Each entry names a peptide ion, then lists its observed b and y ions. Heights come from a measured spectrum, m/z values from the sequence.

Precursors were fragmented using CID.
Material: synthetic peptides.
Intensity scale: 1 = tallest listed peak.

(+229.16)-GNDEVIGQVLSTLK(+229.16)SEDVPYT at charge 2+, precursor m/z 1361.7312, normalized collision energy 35
516.262 <0.11> [b3]
645.304 <0.07> [b4]
744.373 <0.06> [b5]
840.966 <0.01> [y13^2+]
857.457 <0.07> [b6]
914.478 <0.03> [b7]
957.059 <0.08> [b14^2+]
1000.575 <0.08> [b15^2+]
1042.537 <0.09> [b8]
1065.096 <0.11> [b16^2+]
1104.104 <0.02> [y18^2+]
1122.610 <1.00> [b17^2+]
1141.605 <0.10> [b9]
1161.618 <0.01> [y19^2+]
1167.609 <0.03> [y8]
1172.144 <0.61> [b18^2+]
1220.670 <0.05> [b19^2+]
1254.689 <0.08> [b10]
1280.694 <0.02> [y9]
1302.202 <0.16> [b20^2+]
1341.721 <0.01> [b11]
1381.741 <0.01> [y10]
1442.769 <0.01> [b12]
1468.773 <0.05> [y11]
1555.853 <0.02> [b13]
1581.857 <0.03> [y12]
1680.926 <0.01> [y13]
1866.006 <0.04> [y15]
1913.111 <0.01> [b14]
1979.090 <0.02> [y16]

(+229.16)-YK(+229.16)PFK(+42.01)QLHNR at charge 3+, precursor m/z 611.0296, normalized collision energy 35
175.119 <0.05> [y1]
270.156 <0.03> [y4^2+]
289.162 <0.05> [y2]
375.749 <0.69> [b2^2+]
393.234 <0.18> [b1]
419.238 <0.02> [y6^2+]
424.276 <0.06> [b3^2+]
426.221 <0.12> [y3]
492.772 <0.07> [y7^2+]
497.810 <0.15> [b4^2+]
539.305 <0.13> [y4]
541.299 <0.08> [y8^2+]
582.863 <0.55> [b5^2+]
646.892 <0.53> [b6^2+]
667.363 <0.38> [y5]
703.434 <0.50> [b7^2+]
719.928 <0.44> [y9^2+]
750.491 <0.18> [b2]
771.964 <0.19> [b8^2+]
828.985 <0.72> [b9^2+]
837.469 <1.00> [y6]
847.544 <0.02> [b3]
984.537 <0.01> [y7]
994.613 <0.03> [b4]
1081.590 <0.23> [y8]
1405.861 <0.02> [b7]

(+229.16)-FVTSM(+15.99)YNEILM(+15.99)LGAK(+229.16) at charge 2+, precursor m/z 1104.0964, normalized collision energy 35
376.276 <0.67> [y1]
377.239 <0.33> [b1]
476.307 <0.67> [b2]
504.334 <1.00> [y3]
577.355 <0.67> [b3]
617.418 <0.67> [y4]
664.387 <0.33> [b4]
764.454 <0.33> [y5]
877.538 <0.33> [y6]
990.622 <0.33> [y7]
1217.571 <0.67> [b8]
1233.707 <0.33> [y9]
1330.655 <0.67> [b9]
1396.771 <0.33> [y10]
1443.739 <0.67> [b10]
1703.859 <0.33> [b12]
1831.917 <0.33> [b14]